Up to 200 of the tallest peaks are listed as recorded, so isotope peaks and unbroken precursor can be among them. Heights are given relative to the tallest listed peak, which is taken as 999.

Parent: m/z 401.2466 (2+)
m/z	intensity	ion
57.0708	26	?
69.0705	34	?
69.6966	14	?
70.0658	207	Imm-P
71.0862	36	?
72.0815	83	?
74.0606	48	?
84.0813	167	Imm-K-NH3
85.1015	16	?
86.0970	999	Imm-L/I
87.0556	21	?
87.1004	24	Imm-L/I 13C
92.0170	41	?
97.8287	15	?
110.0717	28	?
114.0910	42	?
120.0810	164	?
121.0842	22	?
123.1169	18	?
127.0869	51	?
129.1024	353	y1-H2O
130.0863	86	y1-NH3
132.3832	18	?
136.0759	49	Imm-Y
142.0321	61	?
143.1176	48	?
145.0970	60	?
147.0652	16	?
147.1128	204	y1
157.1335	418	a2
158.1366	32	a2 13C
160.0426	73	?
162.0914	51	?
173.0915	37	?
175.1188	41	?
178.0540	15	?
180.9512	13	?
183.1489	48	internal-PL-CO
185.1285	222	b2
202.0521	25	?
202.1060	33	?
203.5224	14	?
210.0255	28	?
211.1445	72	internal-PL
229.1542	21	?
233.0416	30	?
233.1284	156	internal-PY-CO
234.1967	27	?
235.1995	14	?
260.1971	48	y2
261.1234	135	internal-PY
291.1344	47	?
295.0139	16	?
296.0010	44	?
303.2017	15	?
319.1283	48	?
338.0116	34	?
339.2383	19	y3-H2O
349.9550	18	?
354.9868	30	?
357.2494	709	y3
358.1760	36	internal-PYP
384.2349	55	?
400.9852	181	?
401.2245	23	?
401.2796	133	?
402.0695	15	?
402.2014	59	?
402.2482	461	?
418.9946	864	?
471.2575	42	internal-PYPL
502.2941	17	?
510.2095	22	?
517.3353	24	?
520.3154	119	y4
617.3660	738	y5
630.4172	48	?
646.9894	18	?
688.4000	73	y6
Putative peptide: IAPYPLK
ID confidence: very high, 99%
Next best: -
Mods: none; Elemental formula: C40H64N8O9; Calculated monoisotopic mass: 800.4796 Da; Intensity explained: 59%; Bonds covered: 6 of 6; Observed mass: 800.479 Da; Order not shown by the fragments: none

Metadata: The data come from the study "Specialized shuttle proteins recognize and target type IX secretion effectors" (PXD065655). Sample from Flavobacterium johnsoniae. Proteolysis was carried out with trypsin. Instrument for these spectra: Q Exactive Plus. Peaks come from MaxQuant's processed lists, in which most multiply charged fragments are given as 1+.